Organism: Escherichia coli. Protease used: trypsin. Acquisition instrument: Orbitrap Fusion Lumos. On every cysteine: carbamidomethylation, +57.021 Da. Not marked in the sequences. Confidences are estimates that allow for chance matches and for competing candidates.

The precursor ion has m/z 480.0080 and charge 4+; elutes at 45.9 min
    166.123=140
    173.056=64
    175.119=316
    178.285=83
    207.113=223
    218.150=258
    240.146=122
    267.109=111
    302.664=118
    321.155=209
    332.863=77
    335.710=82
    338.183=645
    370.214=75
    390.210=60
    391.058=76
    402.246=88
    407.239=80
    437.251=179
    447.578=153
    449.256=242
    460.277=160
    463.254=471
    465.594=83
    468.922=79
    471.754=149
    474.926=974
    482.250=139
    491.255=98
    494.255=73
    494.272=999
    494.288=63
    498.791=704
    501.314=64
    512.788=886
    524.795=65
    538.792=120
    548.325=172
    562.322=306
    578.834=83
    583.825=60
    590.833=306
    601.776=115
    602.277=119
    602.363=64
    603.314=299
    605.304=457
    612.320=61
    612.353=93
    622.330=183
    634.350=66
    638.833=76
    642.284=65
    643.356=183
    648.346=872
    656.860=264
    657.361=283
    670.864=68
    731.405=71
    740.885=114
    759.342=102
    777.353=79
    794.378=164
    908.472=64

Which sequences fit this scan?
ERRPLSWVVGDQGVYR [almost certain]

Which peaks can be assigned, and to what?
internal-GD = 173.06, y1+ = 175.12, y2-NH3+ = 321.16, y2+ = 338.18, b6++ = 370.21, y3+ = 437.25, b7++ = 463.25, b13+++ = 494.26, y4+ = 494.27, b8++ = 512.79, b9++ = 562.32, b10++ = 590.83, y5-NH3+ = 605.30, y5+ = 622.33, b11++ = 648.35, b13++ = 740.89, y7-NH3+ = 777.35, y7+ = 794.38, b7-NH3+ = 908.47

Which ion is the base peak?
m/z 494.272 represents y4+, namely the last 4 residues (GVYR), charge 1+.

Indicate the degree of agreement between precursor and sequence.
Calc. m/z 480.0077, error +0.6 ppm.

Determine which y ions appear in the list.
y1, y2, y3, y4, y5 and y7.